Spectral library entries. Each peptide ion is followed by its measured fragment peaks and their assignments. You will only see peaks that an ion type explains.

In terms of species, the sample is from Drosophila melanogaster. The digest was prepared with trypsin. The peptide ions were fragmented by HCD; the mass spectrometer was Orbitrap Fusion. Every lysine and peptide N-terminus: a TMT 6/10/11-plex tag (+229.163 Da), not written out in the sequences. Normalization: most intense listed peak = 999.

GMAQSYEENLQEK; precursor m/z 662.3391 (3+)
136.076 808 immonium Y
200.139 86 int(NL-CO)
223.108 173 int(SY-CO)
226.082 94 int(EN-H2O)
228.134 43 int(NL)
230.170 475 tag ion
231.097 28 int(EE-CO)
241.082 191 int(EE-H2O)
242.150 30 int(LQ)
244.092 59 int(EN)
251.102 68 int(SY)
258.108 22 int(QE)
259.092 107 int(EE)
265.118 56 int(YE-CO)
287.191 89 b1
293.113 124 int(YE)
308.186 109 y3-H2O(2+)
339.166 56 int(ENL-H2O)
355.124 76 int(EEN-H2O)
357.176 32 int(ENL)
373.135 27 int(EEN)
376.275 876 y1
380.145 35 int(SYE)
390.237 102 a2
418.232 309 b2
422.155 32 int(YEE)
450.198 23 int(AQSY)
461.274 107 a3
487.307 176 y2-H2O
489.269 531 b3
505.318 999 y2
589.333 167 a4
615.367 107 y3-H2O
616.349 357 y3-NH3
617.328 848 b4
633.377 880 y3
676.365 193 a5
686.349 557 b5-H2O
704.360 960 b5
746.461 200 y4
839.428 190 a6
843.477 47 y5-NH3
849.412 80 b6-H2O
860.504 122 y5
867.423 336 b6
968.471 88 a7
972.520 47 y6-NH3
989.546 56 y6
996.465 330 b7
1097.513 50 a8
1101.564 27 y7-NH3
1118.589 23 y7
1125.508 158 b8
1126.511 178 b8+i
1211.556 22 a9
1212.559 32 a9+i
1222.534 25 b9-NH3
1223.528 27 b9-NH3+i
1239.551 134 b9
1240.553 156 b9+i
Est. probability: 0.99

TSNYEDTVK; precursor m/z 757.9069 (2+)
136.076 15 immonium Y
202.082 19 int(SN)
217.082 28 int(DT)
227.067 18 int(ED-H2O)
230.170 999 tag ion
245.077 85 int(ED)
303.223 166 a1
331.218 272 b1
359.249 16 y1-NH3
365.146 14 int(SNY)
376.276 616 y1
390.255 58 a2
400.240 26 b2-H2O
418.250 147 b2
475.345 168 y2
504.299 77 a3
514.283 24 b3-H2O
532.294 229 b3
558.382 20 y3-H2O
576.393 476 y3
667.363 130 a4
673.410 19 y4-H2O
691.420 165 y4
695.357 131 b4
748.906 57 parent-H2O(2+)
796.406 49 a5
802.453 20 y5-H2O
820.463 103 y5
824.401 131 b5
921.418 18 b6-H2O
939.428 381 b6
983.527 58 y6
1012.481 23 a7
1022.465 29 b7-H2O
1040.476 113 b7
1097.571 30 y7
1098.573 32 y7+i
1111.550 20 a8
1112.553 24 a8+i
1121.533 20 b8-H2O
1122.537 23 b8-H2O+i
1139.544 55 b8
1140.547 64 b8+i
1184.603 50 y8
1185.606 65 y8+i
Est. probability: 0.99

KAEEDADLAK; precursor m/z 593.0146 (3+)
230.171 543 tag ion
294.218 104 b1(2+)
302.099 14 int(DAD)
329.737 69 b2(2+)
376.276 356 y1
394.258 255 b3(2+)
429.303 29 y2-H2O
447.314 453 y2
458.780 158 b4(2+)
507.289 16 b5-H2O(2+)
516.294 907 b5(2+)
551.813 112 b6(2+)
559.435 16 a1
560.399 448 y3
587.014 118 parent-H2O(3+)
587.431 53 b1
600.320 34 b7-H2O(2+)
609.326 999 b7(2+)
658.468 18 b2
665.869 151 b8(2+)
675.426 147 y4
701.388 83 b9(2+)
746.464 248 y5
787.511 25 b3
861.491 67 y6
916.554 15 b4
990.535 41 y7
1031.582 54 b5
1119.578 16 y8
1190.616 31 y9
1217.648 74 b7
1330.734 20 b8
1401.771 13 b9
Est. probability: 0.99

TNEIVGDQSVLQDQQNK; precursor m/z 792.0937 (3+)
159.113 22 int(SV-CO)
173.055 74 int(GD)
187.107 21 int(SV)
198.087 131 int(QS-H2O)
216.097 44 int(QS)
226.082 60 int(NE-H2O)
230.170 510 tag ion
242.149 83 int(LQ)
244.092 146 int(NE)
272.123 82 int(VGD)
301.113 51 int(GDQ)
331.217 52 b1
357.176 59 int(NEI)
372.150 42 int(QDQ)
376.275 334 y1
388.145 34 int(GDQS)
400.181 38 int(VGDQ)
445.260 83 b2
473.291 70 y2-NH3
486.258 31 y6-H2O(2+)
490.317 539 y2
546.307 102 a3
574.302 732 b3
600.366 29 y3-H2O
618.376 329 y3
659.391 125 a4
687.386 999 b4
729.407 234 y4-NH3
746.434 273 y4
758.460 48 a5
786.454 818 b5
843.477 192 b6
844.435 58 y13(2+)
861.461 418 y5
958.502 516 b7
971.509 40 y6-H2O
972.492 134 y6-NH3
989.519 259 y6
1058.569 22 a8
1085.578 43 y7-NH3
1086.561 147 b8
1102.603 191 y7
1145.597 50 a9
1155.581 311 b9-H2O
1173.592 201 b9
1201.671 24 y8
1244.666 37 a10
1254.650 52 b10-H2O
1255.653 53 b10-H2O+i
1272.661 80 b10
1273.664 84 b10+i
1385.744 24 b11
1386.748 28 b11+i
Est. probability: 0.99

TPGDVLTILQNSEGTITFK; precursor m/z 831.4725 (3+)
187.144 73 int(LT-CO)
197.128 132 int(LT-H2O)
199.071 23 int(SE-H2O)
199.180 33 int(IL-CO)
202.082 61 int(NS)
215.139 80 int(LT)
217.082 26 int(SE)
227.175 23 int(IL)
230.170 284 tag ion
242.150 109 int(LQ)
243.108 61 int(QN)
270.108 51 int(PGD)
274.103 20 int(SEG)
303.223 52 a1
312.130 36 int(QNS-H2O)
313.114 70 int(NSE-H2O)
328.222 17 int(LTI)
330.140 24 int(QNS)
331.124 23 int(NSE)
331.217 269 b1
356.192 36 int(LQN)
369.176 35 int(PGDV)
376.275 528 y1
482.260 29 int(PGDVL)
485.292 25 b3
523.344 497 y2
583.308 30 int(PGDVLT)
600.318 787 b4
606.381 28 y3-H2O
624.391 999 y3
671.392 23 a5
699.387 797 b5
737.475 317 y4
784.476 42 a6
812.471 459 b6
838.523 138 y5
877.534 58 y6-H2O
885.524 39 a7
895.507 642 b7-H2O
895.546 271 y6
913.519 586 b7
998.607 53 a8
1006.576 38 y7-H2O
1008.592 214 b8-H2O
1024.587 128 y7
1026.602 331 b8
1093.609 32 y8-H2O
1111.619 121 y8
1139.686 201 b9
1207.651 26 y9-H2O
1208.645 49 y9-NH3
1225.661 107 y9
1267.745 61 b10
1335.710 19 y10-H2O
1336.699 45 y10-NH3
1353.720 34 y10
1354.723 44 y10+i
Est. probability: 0.99